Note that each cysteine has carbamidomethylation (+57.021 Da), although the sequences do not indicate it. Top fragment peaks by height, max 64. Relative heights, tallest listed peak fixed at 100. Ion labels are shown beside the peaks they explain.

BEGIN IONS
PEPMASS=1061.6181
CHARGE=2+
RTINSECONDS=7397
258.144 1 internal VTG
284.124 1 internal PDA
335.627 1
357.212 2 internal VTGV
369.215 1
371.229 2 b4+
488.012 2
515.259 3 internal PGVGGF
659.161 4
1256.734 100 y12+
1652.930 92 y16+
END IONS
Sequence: IVTGVPDAIPGVGGFIVELLR
ID confidence: 0.60
Alternatives: none in contention
Precursor neutral mass: 2121.222 Da

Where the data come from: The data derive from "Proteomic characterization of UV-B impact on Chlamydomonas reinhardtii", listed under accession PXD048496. Species: Chlamydomonas reinhardtii. The sample: material: cells, membrane-enriched pellet; treatment: control (UV-B blocked); time: 16 h; medium: High Salt Medium. The digest was prepared with trypsin. The mass spectrometer used for acquisition was Q Exactive HF.